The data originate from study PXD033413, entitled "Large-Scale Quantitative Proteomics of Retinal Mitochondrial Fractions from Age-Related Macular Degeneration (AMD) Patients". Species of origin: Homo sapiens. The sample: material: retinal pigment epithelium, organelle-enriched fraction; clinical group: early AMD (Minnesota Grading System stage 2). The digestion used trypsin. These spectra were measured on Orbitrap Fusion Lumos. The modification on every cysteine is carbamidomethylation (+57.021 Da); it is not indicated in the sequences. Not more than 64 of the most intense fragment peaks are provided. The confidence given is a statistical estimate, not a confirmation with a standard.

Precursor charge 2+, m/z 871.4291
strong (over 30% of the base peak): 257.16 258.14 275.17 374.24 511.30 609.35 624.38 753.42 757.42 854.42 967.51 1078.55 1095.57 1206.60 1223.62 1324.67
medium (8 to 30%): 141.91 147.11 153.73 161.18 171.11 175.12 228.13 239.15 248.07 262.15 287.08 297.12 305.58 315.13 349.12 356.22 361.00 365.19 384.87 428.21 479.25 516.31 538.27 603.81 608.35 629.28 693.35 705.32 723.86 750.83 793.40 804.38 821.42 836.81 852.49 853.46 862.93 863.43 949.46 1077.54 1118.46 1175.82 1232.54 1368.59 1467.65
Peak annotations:
147.11	y1+
275.17	y2+
374.24	y3+
511.30	y4+
624.38	y5+
753.42	y6+
852.49	y7+
967.51	y8+
1095.57	y9+
1223.62	y10+
1324.67	y11+
171.11	b2+
258.14	b3+
1118.46	b10+
1368.59	b12+
257.16	y2-H2O+
1077.54	y9-H2O+
1078.55	y9-NH3+
1206.60	y10-NH3+
603.81	y10-NH3++
862.93	precursor-NH3++
228.13	int. VQ
248.07	int. SC
349.12	int. SCT
365.19	int. HVQ
479.25	int. VELH
863.43	precursor-NH3++ iso1
Peptide call: IGSCTQQDVELHVQK, probability 0.99
PTMs: only the fixed ones
Mass error: -1.6 ppm
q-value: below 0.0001